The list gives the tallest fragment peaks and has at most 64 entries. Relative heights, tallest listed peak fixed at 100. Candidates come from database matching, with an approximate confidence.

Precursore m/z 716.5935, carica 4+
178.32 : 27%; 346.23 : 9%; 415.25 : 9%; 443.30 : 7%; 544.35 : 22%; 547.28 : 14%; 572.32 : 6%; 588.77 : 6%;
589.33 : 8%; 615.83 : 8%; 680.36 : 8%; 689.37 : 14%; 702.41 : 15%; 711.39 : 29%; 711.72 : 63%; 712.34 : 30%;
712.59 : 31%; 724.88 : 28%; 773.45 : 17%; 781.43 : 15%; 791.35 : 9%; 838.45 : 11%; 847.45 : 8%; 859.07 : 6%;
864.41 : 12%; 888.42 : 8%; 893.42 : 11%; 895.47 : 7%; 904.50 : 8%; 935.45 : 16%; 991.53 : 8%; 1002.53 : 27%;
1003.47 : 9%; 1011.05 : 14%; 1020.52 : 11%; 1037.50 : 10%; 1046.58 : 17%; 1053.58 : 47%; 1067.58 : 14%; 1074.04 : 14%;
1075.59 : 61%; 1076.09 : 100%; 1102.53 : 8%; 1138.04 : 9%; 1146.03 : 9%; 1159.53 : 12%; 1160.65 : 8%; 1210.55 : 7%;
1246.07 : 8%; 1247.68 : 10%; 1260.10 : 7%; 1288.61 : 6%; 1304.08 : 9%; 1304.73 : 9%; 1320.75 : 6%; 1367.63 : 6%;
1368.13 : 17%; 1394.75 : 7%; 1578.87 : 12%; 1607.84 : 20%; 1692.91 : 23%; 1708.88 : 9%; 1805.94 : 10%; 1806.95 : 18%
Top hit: ANSGLSDEEIQQMIRDAETNAEADKK - probable, 90%
Monoisotopic mass: 2862.3301 Da; Error: +5.1 ppm; Share of listed intensity explained: 18%; Measured neutral mass: 2862.345 Da
Fragment ions: c6 = 547.28 | parent-NH3 4+ = 712.34 | parent-NH3 4+ iso1 = 712.59 | c8 = 791.35 | z23 3+ = 859.07 | y23 3+ = 864.41 | y24 3+ = 893.42 | z18 2+ = 1037.50 | c21 2+ = 1146.03 | z20 2+ = 1159.53 | c22 2+ = 1210.55 | c23 2+ = 1246.07 | c25 2+ = 1367.63 | c25 2+ iso1 = 1368.13
Probable second peptide in the scan: KLPSTDSTLLSSFAINNTIK, 3+, precursor 717.40. Ions: y5 = 589.33 | y6 = 702.41 | y7 = 773.45 | y12 = 1320.75

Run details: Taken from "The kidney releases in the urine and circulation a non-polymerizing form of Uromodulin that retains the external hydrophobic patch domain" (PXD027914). Sample details: organism: Homo sapiens; method: Orbitrap Fusion Lumos, trypsin digest, EThcD. Proteins were subjected to digestion with trypsin. How were the ions fragmented? By EThcD.